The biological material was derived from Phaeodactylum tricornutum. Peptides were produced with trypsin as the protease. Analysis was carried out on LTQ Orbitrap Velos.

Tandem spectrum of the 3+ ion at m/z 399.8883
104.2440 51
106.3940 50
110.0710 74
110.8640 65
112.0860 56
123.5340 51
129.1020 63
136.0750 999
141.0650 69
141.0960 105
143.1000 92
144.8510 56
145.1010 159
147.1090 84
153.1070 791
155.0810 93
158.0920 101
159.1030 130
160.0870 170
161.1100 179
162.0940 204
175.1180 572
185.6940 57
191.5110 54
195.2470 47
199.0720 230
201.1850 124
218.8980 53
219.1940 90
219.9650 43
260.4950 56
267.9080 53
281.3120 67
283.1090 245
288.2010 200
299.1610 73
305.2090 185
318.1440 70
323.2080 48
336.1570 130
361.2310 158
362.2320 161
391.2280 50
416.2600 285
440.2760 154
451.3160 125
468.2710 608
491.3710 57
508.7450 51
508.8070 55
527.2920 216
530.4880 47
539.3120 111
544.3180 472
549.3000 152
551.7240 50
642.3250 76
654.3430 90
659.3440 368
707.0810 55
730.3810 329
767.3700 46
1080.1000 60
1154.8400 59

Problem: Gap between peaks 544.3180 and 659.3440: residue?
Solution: The separation is 115.0260, consistent with aspartate (D) at residue mass 115.0269.

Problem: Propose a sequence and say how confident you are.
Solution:
- (+304.21)-YADQQLR: very strong

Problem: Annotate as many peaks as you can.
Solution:
mz,ion
112.0860,Imm-R-NH3
136.0750,Imm-Y
158.0920,y1-NH3
175.1180,y1
288.2010,y2
305.2090,tag ion
416.2600,y3
440.2760,a1
468.2710,b1
527.2920,y4-NH3
539.3120,b2
544.3180,y4
654.3430,b3
659.3440,y5
730.3810,y6

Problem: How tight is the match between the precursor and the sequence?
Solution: The error is -2.1 ppm relative to the theoretical m/z of 399.8892.

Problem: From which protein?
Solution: Large ribosomal subunit protein uL1c (rpl1, A0T0C1), residues 54 to 60.

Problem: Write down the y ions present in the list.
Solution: y1, y2, y3, y4, y5 and y6.

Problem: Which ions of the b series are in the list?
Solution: b1, b2 and b3.